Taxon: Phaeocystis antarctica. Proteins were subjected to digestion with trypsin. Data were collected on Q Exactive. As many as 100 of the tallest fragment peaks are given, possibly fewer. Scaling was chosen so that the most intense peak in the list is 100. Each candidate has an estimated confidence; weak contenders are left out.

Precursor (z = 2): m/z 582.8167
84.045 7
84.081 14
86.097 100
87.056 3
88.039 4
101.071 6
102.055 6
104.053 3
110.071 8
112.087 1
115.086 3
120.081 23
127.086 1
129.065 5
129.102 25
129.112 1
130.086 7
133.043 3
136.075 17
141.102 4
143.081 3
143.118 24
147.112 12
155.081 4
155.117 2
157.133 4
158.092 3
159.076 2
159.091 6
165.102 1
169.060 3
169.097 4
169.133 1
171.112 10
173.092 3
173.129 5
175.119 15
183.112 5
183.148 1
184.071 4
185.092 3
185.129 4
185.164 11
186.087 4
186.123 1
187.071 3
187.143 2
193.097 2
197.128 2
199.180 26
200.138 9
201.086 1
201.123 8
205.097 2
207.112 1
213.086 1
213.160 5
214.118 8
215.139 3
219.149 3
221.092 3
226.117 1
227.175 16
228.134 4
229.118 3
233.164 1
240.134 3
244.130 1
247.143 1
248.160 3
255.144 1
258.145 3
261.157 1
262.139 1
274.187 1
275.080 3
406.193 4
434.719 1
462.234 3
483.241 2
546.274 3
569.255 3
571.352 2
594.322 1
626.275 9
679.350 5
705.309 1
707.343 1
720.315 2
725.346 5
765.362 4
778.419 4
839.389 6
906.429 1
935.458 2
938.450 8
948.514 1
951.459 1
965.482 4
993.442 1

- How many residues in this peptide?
  Its length is 11 residues.

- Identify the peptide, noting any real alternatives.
  LLVNVGYGSDK
Conf.: confident, 99%
Alternative assignments: n/a

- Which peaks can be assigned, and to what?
  84.081 immonium K-NH3, 86.097 immonium L/I, 87.056 immonium N, 88.039 immonium D, 129.102 y1-H2O, 130.086 y1-NH3, 136.075 immonium Y, 147.112 y1, 199.180 a2, 227.175 b2, 244.130 y2-H2O, 262.139 y2, 406.193 y4, 569.255 y5, 626.275 y6, 725.346 y7, 839.389 y8, 938.450 y9

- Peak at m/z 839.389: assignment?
  At m/z 839.389: y8, corresponding to the last 8 residues (NVGYGSDK), charge 1+.